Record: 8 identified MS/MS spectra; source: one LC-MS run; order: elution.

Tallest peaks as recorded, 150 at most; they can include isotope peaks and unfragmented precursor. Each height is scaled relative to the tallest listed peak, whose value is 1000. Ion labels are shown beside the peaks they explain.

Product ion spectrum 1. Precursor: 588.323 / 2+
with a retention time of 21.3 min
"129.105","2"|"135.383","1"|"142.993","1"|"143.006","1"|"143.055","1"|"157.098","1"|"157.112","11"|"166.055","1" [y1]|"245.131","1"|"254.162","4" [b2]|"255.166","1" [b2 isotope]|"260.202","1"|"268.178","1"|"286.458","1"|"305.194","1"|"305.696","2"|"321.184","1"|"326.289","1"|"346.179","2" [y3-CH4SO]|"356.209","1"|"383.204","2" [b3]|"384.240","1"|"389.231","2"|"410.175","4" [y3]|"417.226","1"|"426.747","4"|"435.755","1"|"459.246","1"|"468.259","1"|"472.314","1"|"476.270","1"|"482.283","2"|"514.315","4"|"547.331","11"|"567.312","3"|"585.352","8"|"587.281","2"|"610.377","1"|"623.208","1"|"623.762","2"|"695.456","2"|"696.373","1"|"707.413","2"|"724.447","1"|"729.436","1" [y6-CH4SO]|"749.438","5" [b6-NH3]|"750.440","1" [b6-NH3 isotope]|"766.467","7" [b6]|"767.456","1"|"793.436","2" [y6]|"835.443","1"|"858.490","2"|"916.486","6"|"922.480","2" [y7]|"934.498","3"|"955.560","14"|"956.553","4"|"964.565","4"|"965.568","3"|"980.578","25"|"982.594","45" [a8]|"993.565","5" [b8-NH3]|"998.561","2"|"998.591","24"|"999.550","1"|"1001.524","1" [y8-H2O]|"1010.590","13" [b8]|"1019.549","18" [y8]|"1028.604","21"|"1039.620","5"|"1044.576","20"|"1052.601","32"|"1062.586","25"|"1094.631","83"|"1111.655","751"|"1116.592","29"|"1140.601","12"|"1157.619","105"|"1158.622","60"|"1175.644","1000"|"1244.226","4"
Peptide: RPERVKPFM(+15.99)
Certainty: 90%

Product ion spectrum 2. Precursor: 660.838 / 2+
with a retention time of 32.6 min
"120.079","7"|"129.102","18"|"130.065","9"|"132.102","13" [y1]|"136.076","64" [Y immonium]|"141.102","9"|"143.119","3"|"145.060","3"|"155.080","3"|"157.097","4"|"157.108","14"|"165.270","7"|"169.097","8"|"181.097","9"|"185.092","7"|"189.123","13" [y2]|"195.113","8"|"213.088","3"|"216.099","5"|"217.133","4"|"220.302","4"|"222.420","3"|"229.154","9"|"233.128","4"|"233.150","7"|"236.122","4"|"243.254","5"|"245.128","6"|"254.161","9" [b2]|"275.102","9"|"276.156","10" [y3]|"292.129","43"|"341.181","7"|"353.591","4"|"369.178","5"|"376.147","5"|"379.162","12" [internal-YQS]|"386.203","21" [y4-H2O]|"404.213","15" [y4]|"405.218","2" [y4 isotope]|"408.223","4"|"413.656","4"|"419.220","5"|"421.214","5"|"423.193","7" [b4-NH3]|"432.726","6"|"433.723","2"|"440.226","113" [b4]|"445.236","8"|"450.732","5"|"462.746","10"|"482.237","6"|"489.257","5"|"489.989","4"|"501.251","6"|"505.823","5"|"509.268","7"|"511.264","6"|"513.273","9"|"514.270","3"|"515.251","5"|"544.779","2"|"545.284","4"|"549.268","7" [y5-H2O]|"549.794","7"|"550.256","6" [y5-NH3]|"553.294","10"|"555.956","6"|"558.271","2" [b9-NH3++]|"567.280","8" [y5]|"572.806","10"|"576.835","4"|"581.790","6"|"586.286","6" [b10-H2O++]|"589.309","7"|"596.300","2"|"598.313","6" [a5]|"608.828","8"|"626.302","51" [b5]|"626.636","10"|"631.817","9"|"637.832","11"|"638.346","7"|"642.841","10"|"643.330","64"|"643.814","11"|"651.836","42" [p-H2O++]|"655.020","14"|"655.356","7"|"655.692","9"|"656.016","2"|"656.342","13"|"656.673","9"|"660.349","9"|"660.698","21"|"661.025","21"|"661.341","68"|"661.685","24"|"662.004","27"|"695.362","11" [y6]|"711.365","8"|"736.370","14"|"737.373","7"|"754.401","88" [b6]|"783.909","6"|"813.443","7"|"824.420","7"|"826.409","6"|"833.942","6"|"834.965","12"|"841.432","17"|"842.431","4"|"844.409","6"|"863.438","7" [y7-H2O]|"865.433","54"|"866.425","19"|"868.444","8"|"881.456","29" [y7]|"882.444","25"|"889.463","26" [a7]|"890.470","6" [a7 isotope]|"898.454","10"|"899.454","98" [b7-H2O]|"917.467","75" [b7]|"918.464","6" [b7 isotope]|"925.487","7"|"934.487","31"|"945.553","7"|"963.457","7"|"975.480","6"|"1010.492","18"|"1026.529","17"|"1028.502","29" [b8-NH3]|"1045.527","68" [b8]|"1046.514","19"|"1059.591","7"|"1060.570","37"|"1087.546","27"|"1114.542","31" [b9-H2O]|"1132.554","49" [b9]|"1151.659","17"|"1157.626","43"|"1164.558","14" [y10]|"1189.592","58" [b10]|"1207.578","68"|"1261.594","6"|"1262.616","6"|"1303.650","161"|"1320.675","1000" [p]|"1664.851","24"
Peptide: RPADWKYQSGL
Certainty: 99%

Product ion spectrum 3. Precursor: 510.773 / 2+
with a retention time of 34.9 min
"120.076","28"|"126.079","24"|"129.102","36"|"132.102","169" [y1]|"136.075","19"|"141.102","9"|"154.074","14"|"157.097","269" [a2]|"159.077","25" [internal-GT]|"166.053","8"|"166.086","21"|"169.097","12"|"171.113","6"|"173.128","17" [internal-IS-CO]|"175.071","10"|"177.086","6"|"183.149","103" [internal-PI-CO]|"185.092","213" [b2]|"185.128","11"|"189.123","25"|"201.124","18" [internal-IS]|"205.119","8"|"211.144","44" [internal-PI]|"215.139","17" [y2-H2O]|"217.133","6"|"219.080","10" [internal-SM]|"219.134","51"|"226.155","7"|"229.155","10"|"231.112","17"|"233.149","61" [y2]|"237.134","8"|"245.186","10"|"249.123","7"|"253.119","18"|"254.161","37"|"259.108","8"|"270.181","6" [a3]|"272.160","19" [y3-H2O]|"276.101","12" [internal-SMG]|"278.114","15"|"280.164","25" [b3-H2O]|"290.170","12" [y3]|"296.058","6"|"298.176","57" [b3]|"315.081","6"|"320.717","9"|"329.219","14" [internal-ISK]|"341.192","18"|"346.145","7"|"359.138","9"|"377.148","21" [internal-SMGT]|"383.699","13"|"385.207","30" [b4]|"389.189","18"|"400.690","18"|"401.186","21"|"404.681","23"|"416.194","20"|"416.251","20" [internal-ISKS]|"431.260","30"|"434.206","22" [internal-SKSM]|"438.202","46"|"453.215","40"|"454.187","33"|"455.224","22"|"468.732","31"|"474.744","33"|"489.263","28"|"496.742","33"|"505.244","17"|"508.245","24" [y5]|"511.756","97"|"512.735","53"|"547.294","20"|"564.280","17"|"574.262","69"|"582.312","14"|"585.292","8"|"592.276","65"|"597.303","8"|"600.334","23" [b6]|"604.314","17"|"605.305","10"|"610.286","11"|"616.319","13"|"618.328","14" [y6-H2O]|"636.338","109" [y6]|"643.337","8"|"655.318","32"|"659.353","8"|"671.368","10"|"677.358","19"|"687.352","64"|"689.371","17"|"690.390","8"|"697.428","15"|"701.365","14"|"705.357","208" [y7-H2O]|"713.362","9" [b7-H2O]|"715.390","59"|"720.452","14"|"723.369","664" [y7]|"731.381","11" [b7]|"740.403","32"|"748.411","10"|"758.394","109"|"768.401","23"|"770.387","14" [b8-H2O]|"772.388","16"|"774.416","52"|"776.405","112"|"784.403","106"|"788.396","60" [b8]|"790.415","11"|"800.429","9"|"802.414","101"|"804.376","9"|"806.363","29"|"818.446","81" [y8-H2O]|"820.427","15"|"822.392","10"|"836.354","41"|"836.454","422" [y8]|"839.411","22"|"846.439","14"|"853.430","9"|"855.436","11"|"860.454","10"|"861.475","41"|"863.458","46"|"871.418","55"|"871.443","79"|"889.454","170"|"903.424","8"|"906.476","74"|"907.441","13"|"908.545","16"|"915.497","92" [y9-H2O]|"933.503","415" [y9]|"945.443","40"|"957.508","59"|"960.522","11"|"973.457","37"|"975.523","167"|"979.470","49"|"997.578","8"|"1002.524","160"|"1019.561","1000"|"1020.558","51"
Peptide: SPISKSMGTL
Certainty: 99%

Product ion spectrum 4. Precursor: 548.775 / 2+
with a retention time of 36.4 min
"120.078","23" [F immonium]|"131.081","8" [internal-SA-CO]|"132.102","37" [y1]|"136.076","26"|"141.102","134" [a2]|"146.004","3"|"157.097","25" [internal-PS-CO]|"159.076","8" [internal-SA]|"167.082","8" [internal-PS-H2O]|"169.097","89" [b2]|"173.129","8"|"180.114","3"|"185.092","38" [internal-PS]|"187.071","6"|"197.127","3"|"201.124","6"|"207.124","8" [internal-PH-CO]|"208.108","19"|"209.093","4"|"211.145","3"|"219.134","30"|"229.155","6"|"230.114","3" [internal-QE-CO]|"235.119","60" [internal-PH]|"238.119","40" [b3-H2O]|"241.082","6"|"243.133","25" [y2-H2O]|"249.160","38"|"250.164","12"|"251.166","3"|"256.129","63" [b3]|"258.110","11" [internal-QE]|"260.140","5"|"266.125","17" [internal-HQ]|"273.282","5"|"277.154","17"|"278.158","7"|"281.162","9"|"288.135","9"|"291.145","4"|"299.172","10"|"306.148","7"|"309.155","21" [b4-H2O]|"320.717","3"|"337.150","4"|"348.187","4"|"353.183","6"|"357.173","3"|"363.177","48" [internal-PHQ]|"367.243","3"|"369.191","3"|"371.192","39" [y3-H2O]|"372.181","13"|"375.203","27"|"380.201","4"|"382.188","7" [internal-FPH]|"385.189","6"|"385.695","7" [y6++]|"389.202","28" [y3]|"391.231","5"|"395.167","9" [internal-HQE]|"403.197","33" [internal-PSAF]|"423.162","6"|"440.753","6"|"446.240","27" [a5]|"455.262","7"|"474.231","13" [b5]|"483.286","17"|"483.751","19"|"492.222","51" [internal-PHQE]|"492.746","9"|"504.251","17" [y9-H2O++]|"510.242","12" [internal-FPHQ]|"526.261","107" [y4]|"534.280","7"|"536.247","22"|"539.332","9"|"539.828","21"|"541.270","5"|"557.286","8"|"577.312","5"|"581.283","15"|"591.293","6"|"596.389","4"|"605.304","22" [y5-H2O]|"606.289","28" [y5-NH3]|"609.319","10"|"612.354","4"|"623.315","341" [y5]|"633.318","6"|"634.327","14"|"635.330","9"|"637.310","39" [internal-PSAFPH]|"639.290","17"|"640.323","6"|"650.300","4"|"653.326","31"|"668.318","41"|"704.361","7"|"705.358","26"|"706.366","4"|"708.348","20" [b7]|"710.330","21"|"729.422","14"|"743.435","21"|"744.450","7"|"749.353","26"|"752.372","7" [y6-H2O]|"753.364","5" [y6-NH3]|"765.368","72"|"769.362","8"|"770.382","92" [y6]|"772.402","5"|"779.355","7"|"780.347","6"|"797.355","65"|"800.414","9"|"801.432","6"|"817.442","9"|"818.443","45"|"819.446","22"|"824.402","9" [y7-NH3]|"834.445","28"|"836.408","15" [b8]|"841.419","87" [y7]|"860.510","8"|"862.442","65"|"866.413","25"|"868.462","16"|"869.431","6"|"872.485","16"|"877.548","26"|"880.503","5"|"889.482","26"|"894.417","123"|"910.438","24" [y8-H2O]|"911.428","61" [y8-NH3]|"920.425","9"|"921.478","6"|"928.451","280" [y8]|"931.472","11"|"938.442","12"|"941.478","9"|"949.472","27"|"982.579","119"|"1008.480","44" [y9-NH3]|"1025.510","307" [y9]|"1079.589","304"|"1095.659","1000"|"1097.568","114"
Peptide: APSAFPHQEL
Certainty: 99%

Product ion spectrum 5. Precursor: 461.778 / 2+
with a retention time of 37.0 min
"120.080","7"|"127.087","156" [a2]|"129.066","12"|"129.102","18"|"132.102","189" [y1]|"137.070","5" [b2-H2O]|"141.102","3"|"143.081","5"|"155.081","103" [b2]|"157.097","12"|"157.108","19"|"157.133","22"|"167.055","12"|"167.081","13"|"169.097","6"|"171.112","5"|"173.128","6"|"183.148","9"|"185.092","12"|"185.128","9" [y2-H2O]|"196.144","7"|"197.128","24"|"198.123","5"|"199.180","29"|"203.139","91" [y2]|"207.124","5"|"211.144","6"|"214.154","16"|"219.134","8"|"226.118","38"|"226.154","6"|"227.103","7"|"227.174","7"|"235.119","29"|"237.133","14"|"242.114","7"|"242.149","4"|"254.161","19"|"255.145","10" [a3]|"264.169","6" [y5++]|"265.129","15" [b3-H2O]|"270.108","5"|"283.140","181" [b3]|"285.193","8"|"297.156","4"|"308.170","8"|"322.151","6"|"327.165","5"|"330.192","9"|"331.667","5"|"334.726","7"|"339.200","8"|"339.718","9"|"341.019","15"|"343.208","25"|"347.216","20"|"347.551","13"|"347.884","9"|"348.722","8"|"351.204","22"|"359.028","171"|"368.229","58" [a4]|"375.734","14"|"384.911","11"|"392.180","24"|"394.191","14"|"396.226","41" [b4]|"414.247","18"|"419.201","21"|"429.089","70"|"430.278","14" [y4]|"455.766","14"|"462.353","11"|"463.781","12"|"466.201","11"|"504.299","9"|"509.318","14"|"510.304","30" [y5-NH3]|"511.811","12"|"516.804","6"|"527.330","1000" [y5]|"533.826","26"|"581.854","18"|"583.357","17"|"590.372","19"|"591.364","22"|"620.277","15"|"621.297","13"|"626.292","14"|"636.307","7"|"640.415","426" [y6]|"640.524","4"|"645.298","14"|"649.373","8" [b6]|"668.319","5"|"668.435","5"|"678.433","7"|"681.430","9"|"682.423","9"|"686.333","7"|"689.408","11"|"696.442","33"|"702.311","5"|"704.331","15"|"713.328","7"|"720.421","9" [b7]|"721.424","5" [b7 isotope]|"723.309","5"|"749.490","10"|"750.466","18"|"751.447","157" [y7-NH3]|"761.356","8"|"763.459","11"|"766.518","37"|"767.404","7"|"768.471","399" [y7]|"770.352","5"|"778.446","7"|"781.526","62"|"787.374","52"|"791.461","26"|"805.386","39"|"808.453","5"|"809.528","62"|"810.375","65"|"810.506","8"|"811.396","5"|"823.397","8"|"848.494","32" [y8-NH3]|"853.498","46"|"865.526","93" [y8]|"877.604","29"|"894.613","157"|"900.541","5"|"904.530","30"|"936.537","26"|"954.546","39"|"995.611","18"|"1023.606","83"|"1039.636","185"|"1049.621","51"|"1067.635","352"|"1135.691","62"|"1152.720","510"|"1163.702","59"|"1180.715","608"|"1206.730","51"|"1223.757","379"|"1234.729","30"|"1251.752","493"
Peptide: GPQIPRAAL
Certainty: 99%

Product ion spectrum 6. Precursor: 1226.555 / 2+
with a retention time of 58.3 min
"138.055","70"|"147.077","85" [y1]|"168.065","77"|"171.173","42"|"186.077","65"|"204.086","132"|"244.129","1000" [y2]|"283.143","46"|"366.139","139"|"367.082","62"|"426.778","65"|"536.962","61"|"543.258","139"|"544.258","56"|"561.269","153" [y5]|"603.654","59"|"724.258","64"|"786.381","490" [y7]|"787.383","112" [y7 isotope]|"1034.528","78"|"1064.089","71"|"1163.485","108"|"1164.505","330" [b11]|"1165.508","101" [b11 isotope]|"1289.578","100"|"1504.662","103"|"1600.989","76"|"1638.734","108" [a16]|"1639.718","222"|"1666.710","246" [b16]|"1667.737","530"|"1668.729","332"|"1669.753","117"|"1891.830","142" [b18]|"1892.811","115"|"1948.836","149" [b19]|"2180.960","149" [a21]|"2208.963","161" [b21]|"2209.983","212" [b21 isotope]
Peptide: (-17.03)-QPGYPHGPSPYPQGGYPQGPYPQ
Certainty: 90%

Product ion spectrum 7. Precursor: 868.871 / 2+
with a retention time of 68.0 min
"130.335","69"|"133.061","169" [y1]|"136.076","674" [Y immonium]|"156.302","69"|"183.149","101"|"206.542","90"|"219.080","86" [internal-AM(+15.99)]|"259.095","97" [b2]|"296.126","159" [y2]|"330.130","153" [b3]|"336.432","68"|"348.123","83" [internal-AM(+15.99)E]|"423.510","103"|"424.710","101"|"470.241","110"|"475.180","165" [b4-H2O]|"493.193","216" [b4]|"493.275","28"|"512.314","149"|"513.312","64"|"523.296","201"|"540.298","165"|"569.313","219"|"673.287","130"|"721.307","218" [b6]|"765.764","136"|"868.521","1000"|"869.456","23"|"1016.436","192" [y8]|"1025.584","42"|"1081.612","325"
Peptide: EEAYIDPIAM(+15.99)EYYN
Certainty: 90%

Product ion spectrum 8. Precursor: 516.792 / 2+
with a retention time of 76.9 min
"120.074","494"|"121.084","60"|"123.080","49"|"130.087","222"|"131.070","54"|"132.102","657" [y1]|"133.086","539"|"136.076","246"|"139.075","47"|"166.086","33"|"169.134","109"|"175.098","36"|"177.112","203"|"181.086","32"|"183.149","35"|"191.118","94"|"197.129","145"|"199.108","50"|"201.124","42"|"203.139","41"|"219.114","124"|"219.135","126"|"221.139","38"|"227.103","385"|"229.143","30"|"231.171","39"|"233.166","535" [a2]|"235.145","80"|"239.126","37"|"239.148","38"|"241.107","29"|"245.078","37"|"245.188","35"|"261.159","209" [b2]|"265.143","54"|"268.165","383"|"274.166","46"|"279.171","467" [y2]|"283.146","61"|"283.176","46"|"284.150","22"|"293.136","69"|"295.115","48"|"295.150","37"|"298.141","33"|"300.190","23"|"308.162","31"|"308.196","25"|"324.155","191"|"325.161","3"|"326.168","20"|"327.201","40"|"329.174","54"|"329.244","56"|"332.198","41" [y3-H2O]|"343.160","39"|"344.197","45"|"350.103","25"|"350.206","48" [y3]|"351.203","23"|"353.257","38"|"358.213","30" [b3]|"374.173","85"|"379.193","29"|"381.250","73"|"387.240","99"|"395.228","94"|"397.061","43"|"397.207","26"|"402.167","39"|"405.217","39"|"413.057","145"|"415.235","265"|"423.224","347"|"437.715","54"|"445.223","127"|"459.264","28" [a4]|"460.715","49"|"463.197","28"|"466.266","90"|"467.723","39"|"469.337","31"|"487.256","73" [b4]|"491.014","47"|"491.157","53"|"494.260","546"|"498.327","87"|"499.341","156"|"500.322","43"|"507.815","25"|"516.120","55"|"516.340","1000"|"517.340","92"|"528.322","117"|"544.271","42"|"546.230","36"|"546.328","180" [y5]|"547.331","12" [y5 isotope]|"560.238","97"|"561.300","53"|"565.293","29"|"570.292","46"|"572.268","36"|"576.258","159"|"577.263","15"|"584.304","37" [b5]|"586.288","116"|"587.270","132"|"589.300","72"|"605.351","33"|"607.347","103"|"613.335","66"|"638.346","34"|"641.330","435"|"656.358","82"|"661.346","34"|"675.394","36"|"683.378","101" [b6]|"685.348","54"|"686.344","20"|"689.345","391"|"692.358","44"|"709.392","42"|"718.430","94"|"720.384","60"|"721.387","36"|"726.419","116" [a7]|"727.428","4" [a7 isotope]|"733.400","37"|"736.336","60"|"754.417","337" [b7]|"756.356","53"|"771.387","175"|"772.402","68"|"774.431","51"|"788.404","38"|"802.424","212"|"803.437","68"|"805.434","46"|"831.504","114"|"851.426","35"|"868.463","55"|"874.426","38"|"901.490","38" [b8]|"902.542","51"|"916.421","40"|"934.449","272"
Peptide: IFPEPVAFL
Certainty: 99%

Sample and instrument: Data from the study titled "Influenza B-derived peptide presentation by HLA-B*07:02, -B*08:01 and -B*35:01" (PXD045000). The sample was prepared from Homo sapiens. Sample details: strain: C1R.B*07:02; material: B-lymphoblastoid cells; genotype: transfected with HLA-B*07:02; treatment: uninfected; extract: HLA class I peptides immunopurified with W6/32 antibody; fraction: pool 5. Note that the peptides were measured with no protease digestion. Note that the instrument was Q Exactive.